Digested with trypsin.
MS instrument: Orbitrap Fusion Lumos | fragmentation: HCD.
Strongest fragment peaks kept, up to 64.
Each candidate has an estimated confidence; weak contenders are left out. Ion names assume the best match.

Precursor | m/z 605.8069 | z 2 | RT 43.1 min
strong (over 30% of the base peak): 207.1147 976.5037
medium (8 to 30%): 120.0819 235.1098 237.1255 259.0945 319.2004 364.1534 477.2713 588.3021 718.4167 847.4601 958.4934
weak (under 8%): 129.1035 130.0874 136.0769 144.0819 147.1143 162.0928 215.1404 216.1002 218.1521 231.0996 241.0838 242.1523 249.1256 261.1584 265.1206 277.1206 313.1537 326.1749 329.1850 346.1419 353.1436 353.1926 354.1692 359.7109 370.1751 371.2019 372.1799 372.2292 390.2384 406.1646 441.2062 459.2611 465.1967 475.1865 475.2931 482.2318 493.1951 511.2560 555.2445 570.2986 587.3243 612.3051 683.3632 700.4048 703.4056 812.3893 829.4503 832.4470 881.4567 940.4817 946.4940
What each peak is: y1 +K (147.1143), y2 +A (218.1521), y3 +T (319.2004), y4 +A (390.2384), y5 +S (477.2713), y7 +IQ (718.4167), y7 2+ (359.7109), y8 +E (847.4601), y9 +E (976.5037), b2 +SF (235.1098), b3 +E (364.1534), b4 +E (493.1951), y1-H2O (129.1035), y1-NH3 (130.0874), y4-H2O (372.2292), y5-H2O (459.2611), y6-H2O (587.3243), y6-NH3 (588.3021), y7-H2O (700.4048), y8-H2O (829.4503), y9-H2O (958.4934), b3-H2O (346.1419), b4-H2O (475.1865), a2 (207.1147), int QS (216.1002), int EE-CO (231.0996), int EE-H2O (241.0838), int IQ (242.1523), int FE-CO (249.1256), int EE (259.0945), int FE (277.1206), int IQS (329.1850), int EEI-H2O (354.1692), int EEI (372.1799), int FEE (406.1646), imm F (120.0819)
Possible sequences:
#1 SFEEIQSATAK - very high
Monoisotopic mass: 1209.5877 Da; Bonds covered: 8 of 10